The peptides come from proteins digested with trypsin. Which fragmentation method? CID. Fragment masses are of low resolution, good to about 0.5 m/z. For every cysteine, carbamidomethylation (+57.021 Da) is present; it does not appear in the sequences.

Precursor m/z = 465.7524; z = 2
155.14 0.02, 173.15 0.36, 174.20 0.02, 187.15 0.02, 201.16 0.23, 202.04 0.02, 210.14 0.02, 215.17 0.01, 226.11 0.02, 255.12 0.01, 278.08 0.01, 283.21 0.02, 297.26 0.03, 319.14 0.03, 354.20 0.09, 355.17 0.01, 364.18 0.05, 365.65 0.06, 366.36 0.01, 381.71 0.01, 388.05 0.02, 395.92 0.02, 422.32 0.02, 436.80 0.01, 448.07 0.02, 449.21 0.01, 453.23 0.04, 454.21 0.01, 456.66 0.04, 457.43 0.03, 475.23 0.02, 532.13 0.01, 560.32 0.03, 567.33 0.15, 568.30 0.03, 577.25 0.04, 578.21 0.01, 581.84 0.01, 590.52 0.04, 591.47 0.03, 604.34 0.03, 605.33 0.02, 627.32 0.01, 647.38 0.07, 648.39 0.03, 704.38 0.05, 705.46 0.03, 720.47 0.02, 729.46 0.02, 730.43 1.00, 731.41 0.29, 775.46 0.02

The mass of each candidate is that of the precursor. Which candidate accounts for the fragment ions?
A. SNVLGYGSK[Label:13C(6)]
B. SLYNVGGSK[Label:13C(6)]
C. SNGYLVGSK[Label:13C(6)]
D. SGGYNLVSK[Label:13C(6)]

(B)

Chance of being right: 0.99
Peaks accounted for: a2 at 173.15; b2 at 201.16; y3 at 297.26; y4 at 354.20; y4+i at 355.17; b3 at 364.18; y7(2+) at 365.65; y5 at 453.23; y5+i at 454.21; b5-17 at 560.32; y6 at 567.33; y6+i at 568.30; b5 at 577.25; b5+i at 578.21; y7 at 730.43; y7+i at 731.41